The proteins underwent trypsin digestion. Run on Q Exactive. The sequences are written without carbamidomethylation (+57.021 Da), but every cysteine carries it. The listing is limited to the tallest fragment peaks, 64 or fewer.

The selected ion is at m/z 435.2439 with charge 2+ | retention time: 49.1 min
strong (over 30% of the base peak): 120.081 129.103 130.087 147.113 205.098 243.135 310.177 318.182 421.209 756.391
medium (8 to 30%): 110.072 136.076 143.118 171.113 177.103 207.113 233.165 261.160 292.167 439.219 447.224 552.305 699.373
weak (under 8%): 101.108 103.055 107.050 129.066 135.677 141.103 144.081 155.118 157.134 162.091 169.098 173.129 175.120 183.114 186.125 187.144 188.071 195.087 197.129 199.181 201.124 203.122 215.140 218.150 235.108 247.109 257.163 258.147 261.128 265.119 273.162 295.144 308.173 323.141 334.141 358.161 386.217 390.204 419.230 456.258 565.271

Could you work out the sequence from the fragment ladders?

The precursor m/z of 435.2439 at charge 2+ translates to a neutral mass of 868.473 Da.

y-ion series, C-terminus onward, starting at 19.018 (water plus a proton):
y1 147.113: +128.095 = K
y2 310.177: +163.064 = Y
y3 439.219: +129.042 = E
y4 552.305: +113.086 = L/I
y5 699.373: +147.068 = F
y6 756.391: +57.018 = G
Subtracting the last y ion from MH+: 113.09 = L/I

From a start of one proton (1.007), the b ions read from the N-terminal end:
b2 171.113: +170.106 = a gap, perhaps A + V, or G + L/I
b3 318.182: +147.069 = F

The matched peptide is IGFLEYK, calculated mass 868.469 Da. Note that the steps do not separate L from I.

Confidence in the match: 99%
Annotation:
101.108,immonium K
120.081,immonium F
129.103,y1-H2O
130.087,y1-NH3
136.076,immonium Y
143.118,a2
147.113,y1
171.113,b2
177.103,internal-GF-CO
205.098,internal-GF
215.140,internal-LE-CO
233.165,internal-FL-CO
243.135,internal-LE
261.160,internal-FL
292.167,y2-H2O
310.177,y2
318.182,b3
390.204,internal-FLE
421.209,y3-H2O
439.219,y3
447.224,internal-GFLE
552.305,y4
699.373,y5
756.391,y6